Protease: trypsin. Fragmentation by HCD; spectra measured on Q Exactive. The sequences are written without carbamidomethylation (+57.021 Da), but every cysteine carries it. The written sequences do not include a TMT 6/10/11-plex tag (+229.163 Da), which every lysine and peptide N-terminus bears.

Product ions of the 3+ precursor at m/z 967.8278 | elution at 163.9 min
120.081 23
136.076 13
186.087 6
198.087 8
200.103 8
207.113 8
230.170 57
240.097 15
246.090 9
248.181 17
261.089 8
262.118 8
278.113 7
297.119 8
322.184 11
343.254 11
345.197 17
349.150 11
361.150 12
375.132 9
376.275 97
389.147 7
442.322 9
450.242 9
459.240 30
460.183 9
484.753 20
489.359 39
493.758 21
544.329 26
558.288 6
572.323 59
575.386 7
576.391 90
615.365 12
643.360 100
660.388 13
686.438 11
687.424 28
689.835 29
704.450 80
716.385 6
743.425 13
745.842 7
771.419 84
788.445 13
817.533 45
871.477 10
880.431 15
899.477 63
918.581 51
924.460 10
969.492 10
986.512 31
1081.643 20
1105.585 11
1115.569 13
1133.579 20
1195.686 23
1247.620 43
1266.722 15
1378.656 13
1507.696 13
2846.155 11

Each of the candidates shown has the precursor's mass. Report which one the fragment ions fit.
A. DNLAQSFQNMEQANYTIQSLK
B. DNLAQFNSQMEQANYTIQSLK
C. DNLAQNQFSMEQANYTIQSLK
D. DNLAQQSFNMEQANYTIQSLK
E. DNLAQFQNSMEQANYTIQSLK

Choose D, DNLAQQSFNMEQANYTIQSLK. Number of matched b and y ions: 18 for A, 17 for B, 17 for C, 20 for D and 17 for E.

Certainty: almost certain
What each peak is: y1 = 376.275, y2 = 489.359, y3 = 576.391, y4 = 704.450, y5 = 817.533, y6 = 918.581, y7 = 1081.643, y8 = 1195.686, y9 = 1266.722, b1 = 345.197, b2 = 459.240, b3 = 572.323, b4 = 643.360, b5 = 771.419, b6 = 899.477, b7 = 986.512, b8 = 1133.579, b9 = 1247.620, b10 = 1378.656, b11 = 1507.696, y4-H2O = 686.438, y4-NH3 = 687.424, b8-H2O = 1115.569, a3 = 544.329, a4 = 615.365, a5 = 743.425, a6 = 871.477, a8 = 1105.585, internal-AN = 186.087, internal-AQ = 200.103, internal-NM = 246.090, internal-ME = 261.089, internal-FN = 262.118, internal-NY = 278.113, internal-SFN = 349.150, internal-NME = 375.132, internal-MEQ = 389.147, internal-MEQA = 460.183, Imm-F = 120.081, Imm-Y = 136.076, intact tag = 230.170